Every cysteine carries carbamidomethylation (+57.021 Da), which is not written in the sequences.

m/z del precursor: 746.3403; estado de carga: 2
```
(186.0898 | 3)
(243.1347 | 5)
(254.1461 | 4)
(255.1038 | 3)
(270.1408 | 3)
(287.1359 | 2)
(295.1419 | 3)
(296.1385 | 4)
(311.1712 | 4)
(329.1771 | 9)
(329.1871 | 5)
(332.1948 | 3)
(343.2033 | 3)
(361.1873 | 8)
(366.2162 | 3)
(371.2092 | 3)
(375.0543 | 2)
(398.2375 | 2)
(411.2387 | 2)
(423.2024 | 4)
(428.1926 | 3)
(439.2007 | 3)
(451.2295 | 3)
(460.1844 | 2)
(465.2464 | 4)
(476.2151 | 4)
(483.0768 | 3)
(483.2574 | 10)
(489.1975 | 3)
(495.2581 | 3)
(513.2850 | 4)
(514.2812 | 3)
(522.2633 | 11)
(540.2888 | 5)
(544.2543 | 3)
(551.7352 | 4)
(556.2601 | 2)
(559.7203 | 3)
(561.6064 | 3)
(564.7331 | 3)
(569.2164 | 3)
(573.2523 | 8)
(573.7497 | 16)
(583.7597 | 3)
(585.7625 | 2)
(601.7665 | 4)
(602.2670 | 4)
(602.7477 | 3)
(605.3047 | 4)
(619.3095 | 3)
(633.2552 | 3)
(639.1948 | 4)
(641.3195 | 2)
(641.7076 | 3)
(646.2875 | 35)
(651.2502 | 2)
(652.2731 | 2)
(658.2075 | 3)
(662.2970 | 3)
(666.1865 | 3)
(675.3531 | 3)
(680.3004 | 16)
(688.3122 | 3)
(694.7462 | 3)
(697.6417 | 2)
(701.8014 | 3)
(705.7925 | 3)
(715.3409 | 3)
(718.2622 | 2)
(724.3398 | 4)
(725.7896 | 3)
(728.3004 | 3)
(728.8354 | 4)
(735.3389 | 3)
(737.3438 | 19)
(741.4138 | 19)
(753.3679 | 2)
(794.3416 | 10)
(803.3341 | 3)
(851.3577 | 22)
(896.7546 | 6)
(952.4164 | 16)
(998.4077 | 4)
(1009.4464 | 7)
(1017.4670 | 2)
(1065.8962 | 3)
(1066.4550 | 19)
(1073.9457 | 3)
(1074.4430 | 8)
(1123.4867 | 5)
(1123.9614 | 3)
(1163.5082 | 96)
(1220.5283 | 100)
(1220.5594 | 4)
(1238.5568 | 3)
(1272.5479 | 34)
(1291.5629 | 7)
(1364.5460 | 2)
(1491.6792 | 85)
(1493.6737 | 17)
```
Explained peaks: y13 at 1220.5283, y12 at 1163.5082, prec at 1491.6792, y14^2 at 646.2875, y8 at 851.3577, prec-18^2 at 737.3438, y11 at 1066.4550, y6 at 680.3004, y12-17^2 at 573.7497, y9 at 952.4164, b7-18 at 522.2633, y7 at 794.3416, b6 at 483.2574, b4 at 329.1771, y12-18^2 at 573.2523, y3 at 361.1873, y14 at 1291.5629, y10 at 1009.4464, y13-18^2 iso1 at 602.2670, b6-18 at 465.2464, b3-18 at 254.1461, y13-18^2 at 601.7665, y4 at 476.2151, b4-18 at 311.1712, y6-18 at 662.2970, b8 at 641.3195, y2-17 at 287.1359
Sequence: SLAGPGGTGNGFDGER
Confidence: 0.99
Could also be: n/a
Monoisotopic mass: 1490.6750 Da
Intensity explained: 64%
Cleavages seen: 11 of 15
Protein match: Exopolyphosphatase (ppx1, A0A0H3C928)
Organism: Caulobacter vibrioides
Residues whose order the peaks leave open: S1-L2, G11-F12, G14-R16

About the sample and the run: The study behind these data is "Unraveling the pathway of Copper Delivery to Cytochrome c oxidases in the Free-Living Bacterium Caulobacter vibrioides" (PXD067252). Taxonomy: Caulobacter vibrioides NA1000. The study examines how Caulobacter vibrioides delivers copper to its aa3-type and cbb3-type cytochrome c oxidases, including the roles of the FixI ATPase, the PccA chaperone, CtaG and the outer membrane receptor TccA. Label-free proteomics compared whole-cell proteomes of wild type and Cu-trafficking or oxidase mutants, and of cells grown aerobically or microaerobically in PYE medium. Recorded for this sample: strain: NA1000; material: whole cells. For digestion, trypsin was used. Tandem mass spectra were obtained on timsTOF Pro.